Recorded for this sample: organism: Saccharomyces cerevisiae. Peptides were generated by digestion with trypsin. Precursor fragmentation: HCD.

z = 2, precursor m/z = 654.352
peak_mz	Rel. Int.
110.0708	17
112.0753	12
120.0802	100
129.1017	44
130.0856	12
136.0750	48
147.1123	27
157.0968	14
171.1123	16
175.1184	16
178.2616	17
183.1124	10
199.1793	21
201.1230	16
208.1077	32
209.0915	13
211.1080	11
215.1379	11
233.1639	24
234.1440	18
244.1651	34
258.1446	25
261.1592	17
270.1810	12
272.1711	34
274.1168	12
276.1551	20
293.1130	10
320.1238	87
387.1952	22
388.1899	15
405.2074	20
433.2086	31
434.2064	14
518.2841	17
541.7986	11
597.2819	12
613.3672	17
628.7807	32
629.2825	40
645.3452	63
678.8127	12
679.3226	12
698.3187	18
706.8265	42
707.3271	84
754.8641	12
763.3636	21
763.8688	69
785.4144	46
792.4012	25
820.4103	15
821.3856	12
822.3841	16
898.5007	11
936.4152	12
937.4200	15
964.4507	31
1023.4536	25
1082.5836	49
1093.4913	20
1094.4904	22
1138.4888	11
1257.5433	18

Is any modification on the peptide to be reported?
The answer is no.

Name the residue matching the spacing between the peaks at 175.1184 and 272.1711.
A residue mass of 97.0528, that of proline (P), matches the observed gap of 97.0527.

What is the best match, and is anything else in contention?
QPPSLGDIVEPR
Chance of being right: 99%
Runners-up: none

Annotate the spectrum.
y1 175.1184; b2-H2O 208.1077; b2-NH3 209.0915; y2 272.1711; y10^2 541.7986; y5 613.3672; p-H2O^2 645.3452; y7 785.4144; y8 898.5007; y10 1082.5836

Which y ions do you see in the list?
y1, y2, y5, y7, y8 and y10.

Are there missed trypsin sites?
No.

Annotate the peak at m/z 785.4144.
You are looking at y7 at m/z 785.4144, which corresponds to the last 7 residues (GDIVEPR), charge 1+.